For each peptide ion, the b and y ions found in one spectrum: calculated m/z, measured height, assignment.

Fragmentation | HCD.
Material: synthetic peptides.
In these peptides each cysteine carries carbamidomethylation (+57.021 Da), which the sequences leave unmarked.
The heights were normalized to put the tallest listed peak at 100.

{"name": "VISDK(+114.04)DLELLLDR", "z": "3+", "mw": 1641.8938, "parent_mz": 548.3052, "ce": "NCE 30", "ions": {"175.119": [27, "y1"], "213.160": [46, "b2"], "258.661": [5, "y4(2+)"], "290.146": [29, "y2"], "300.192": [3, "b3"], "315.203": [3, "y5(2+)"], "403.230": [97, "y3"], "443.237": [2, "b7(2+)"], "507.759": [2, "b8(2+)"], "516.314": [100, "y4"], "614.848": [34, "y9(2+)"], "629.398": [93, "y5"], "657.357": [2, "b5"], "672.362": [11, "y10(2+)"], "715.878": [64, "y11(2+)"], "758.441": [59, "y6"], "772.420": [21, "y12(2+)"], "871.525": [28, "y7"], "885.468": [6, "b7"], "986.552": [38, "y8"], "1014.510": [14, "b8"], "1127.594": [5, "b9"], "1228.690": [3, "y9"]}}

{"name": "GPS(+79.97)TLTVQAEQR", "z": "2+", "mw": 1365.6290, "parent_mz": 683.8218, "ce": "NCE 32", "ions": {"155.081": [9, "b2"], "175.119": [28, "y1"], "303.178": [16, "y2"], "322.080": [8, "b3"], "432.220": [9, "y3"], "503.257": [21, "y4"], "631.316": [49, "y5"], "730.384": [40, "y6"], "831.432": [100, "y7"], "944.516": [34, "y8"], "1045.564": [18, "y9"], "1212.562": [4, "y10"]}}

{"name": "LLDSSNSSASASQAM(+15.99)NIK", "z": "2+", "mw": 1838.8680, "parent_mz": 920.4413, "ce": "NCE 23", "ions": {"147.113": [17, "y1"], "374.240": [17, "y3"], "521.275": [17, "y4"], "592.312": [33, "y5"], "630.309": [17, "b6"], "717.341": [17, "b7"], "720.371": [33, "y6"], "749.844": [17, "y15(2+)"], "807.403": [100, "y7"], "875.411": [33, "b9"], "878.440": [50, "y8"], "965.472": [100, "y9"], "1033.480": [17, "b11"], "1036.509": [50, "y10"], "1123.541": [50, "y11"], "1210.573": [33, "y12"], "1324.616": [33, "y13"]}}

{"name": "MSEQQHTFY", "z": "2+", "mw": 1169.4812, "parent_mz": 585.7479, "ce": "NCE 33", "ions": {"182.081": [100, "y1"], "219.080": [45, "b2"], "329.150": [28, "y2"], "567.256": [82, "y4"], "695.315": [19, "y5"], "741.298": [10, "b6"], "823.373": [21, "y6"], "842.346": [19, "b7"], "952.416": [33, "y7"], "1039.448": [90, "y8"]}}

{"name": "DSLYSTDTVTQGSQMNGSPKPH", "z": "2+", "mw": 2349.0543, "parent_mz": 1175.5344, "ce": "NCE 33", "ions": {"156.077": [25, "y1"], "203.066": [19, "b2"], "253.130": [100, "y2"], "316.150": [66, "b3"], "381.224": [10, "y3"], "478.277": [61, "y4"], "479.214": [33, "b4"], "565.309": [13, "y5"], "566.246": [11, "b5"], "622.331": [18, "y6"], "667.293": [10, "b6"], "684.820": [8, "y13(2+)"], "736.374": [24, "y7"], "782.320": [7, "b7"], "784.878": [5, "y15(2+)"], "867.414": [25, "y8"], "883.368": [13, "b8"], "936.431": [11, "y18(2+)"], "995.473": [7, "y9"], "1017.963": [7, "y19(2+)"], "1082.505": [19, "y10"], "1083.484": [11, "b10"], "1118.021": [5, "y21(2+)"], "1139.526": [53, "y11"], "1267.585": [13, "y12"], "1368.632": [48, "y13"], "1467.701": [8, "y14"]}}

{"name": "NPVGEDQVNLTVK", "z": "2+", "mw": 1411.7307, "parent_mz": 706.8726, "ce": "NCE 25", "ions": {"147.113": [8, "y1"], "212.103": [20, "b2"], "246.181": [7, "y2"], "311.171": [41, "b3"], "347.229": [12, "y3"], "368.193": [6, "b4"], "460.313": [6, "y4"], "497.235": [4, "b5"], "574.356": [11, "y5"], "601.325": [17, "y11(2+)"], "612.262": [4, "b6"], "649.851": [49, "y12(2+)"], "673.424": [9, "y6"], "740.321": [2, "b7"], "801.483": [8, "y7"], "839.389": [3, "b8"], "916.510": [19, "y8"], "953.432": [2, "b9"], "1045.552": [15, "y9"], "1066.516": [3, "b10"], "1102.574": [100, "y10"], "1167.564": [2, "b11"], "1201.642": [13, "y11"], "1266.632": [1, "b12"]}}

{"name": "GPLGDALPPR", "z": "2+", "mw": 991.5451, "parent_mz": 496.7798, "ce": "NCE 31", "ions": {"155.081": [54, "b2"], "175.119": [10, "y1"], "268.166": [13, "b3"], "272.172": [5, "y2"], "325.187": [6, "b4"], "369.224": [59, "y3"], "440.214": [9, "b5"], "468.269": [8, "y9(2+)"], "482.309": [17, "y4"], "511.251": [3, "b6"], "553.346": [39, "y5"], "624.335": [4, "b7"], "668.373": [24, "y6"], "725.394": [100, "y7"], "838.478": [41, "y8"]}}

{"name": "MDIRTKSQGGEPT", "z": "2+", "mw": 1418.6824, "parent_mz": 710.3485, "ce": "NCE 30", "ions": {"120.066": [2, "y1"], "217.118": [100, "y2"], "247.075": [3, "b2"], "346.161": [1, "y3"], "516.260": [4, "b4"], "537.772": [2, "b10(2+)"], "587.315": [52, "y11(2+)"], "602.293": [28, "b11(2+)"], "617.308": [2, "b5"], "650.819": [13, "b12(2+)"], "745.403": [6, "b6"], "832.435": [2, "b7"], "960.493": [5, "b8"], "1017.515": [2, "b9"], "1074.536": [4, "b10"], "1203.579": [42, "b11"]}}

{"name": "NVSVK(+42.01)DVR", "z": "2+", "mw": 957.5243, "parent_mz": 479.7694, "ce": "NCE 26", "ions": {"175.119": [3, "y1"], "214.119": [19, "b2"], "274.187": [12, "y2"], "301.151": [3, "b3"], "329.698": [2, "y5(2+)"], "373.214": [4, "y6(2+)"], "389.214": [4, "y3"], "422.748": [2, "y7(2+)"], "559.320": [12, "y4"], "658.388": [11, "y5"], "745.420": [100, "y6"], "844.489": [1, "y7"]}}

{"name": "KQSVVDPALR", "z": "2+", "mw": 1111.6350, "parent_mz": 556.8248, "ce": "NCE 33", "ions": {"175.119": [8, "y1"], "257.161": [7, "b2"], "288.203": [3, "y2"], "344.193": [3, "b3"], "443.261": [2, "b4"], "456.293": [100, "y4"], "571.320": [7, "y5"], "657.357": [13, "b6"], "670.388": [12, "y6"], "769.457": [6, "y7"], "856.489": [40, "y8"], "984.547": [16, "y9"]}}

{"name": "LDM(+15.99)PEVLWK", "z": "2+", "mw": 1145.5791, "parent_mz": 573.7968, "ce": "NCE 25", "ions": {"147.113": [11, "y1"], "229.118": [21, "b2"], "333.192": [14, "y2"], "376.154": [36, "b3"], "386.224": [2, "y6(2+)"], "446.276": [11, "y3"], "459.741": [74, "y7(2+)"], "473.206": [1, "b4"], "517.255": [15, "y8(2+)"], "545.345": [6, "y4"], "602.249": [2, "b5"], "674.387": [3, "y5"], "701.317": [4, "b6"], "771.440": [100, "y6"], "814.401": [3, "b7"], "918.475": [17, "y7"], "1000.481": [2, "b8"], "1033.502": [14, "y8"]}}